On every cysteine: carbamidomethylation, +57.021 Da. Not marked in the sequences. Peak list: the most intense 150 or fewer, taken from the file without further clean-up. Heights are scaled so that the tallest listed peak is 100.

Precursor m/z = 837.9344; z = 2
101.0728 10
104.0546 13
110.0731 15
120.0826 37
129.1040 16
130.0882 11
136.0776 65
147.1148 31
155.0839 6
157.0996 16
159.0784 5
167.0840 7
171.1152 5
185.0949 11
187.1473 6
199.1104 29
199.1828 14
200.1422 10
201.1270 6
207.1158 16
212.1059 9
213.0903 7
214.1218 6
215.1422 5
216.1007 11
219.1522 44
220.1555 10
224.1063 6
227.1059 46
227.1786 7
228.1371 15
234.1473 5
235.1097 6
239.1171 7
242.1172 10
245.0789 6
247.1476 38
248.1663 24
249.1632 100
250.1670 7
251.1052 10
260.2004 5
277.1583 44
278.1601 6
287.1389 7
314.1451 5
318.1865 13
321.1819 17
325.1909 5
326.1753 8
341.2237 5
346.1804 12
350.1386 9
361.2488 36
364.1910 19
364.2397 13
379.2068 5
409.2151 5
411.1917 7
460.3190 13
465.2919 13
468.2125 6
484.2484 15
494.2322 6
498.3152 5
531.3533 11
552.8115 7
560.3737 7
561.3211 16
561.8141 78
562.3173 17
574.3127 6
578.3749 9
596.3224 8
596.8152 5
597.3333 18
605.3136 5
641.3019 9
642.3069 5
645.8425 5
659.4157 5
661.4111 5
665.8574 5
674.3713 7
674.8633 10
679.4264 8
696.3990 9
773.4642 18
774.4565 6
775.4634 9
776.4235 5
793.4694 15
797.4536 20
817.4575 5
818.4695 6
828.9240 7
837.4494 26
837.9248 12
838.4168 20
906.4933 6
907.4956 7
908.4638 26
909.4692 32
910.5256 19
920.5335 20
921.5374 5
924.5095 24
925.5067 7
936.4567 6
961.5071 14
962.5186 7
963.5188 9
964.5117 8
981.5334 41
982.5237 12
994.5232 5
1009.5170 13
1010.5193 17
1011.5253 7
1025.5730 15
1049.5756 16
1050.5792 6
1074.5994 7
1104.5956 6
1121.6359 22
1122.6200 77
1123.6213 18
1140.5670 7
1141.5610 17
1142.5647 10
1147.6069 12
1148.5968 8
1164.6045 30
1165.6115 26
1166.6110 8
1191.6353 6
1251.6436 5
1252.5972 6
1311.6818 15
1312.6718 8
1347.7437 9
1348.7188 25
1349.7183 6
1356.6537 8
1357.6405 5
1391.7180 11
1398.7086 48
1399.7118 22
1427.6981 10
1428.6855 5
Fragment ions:
147.11 y1 +K
248.17 y2 +T
361.25 y3 +I
460.32 y4 +V
531.35 y5 +A
659.42 y6 +Q
773.46 y7 +N
920.53 y8 +F
1049.58 y9 +E
1164.60 y10 +D
1311.68 y11 +F
1398.71 y12 +S
277.16 b2 +IY
364.19 b3 +S
1427.70 b12
129.10 y1-H2O
130.09 y1-NH3
346.18 b3-H2O
249.16 a2
1399.71 a12
828.92 prec-H2O²⁺
350.14 internal SFD
101.07 imm. Q
120.08 imm. F
136.08 imm. Y
250.17 a2 isotope
278.16 b2 isotope
921.54 y8 isotope
1050.58 y9 isotope
1165.61 y10 isotope
1166.61 y10 2nd isotope
Sequence: IYSFDEFNQAVITK, 0.50; IYSFDEFNQAVLTK, 0.50

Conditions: Proteins were digested with trypsin. Data were collected with HCD fragmentation on Q Exactive HF-X.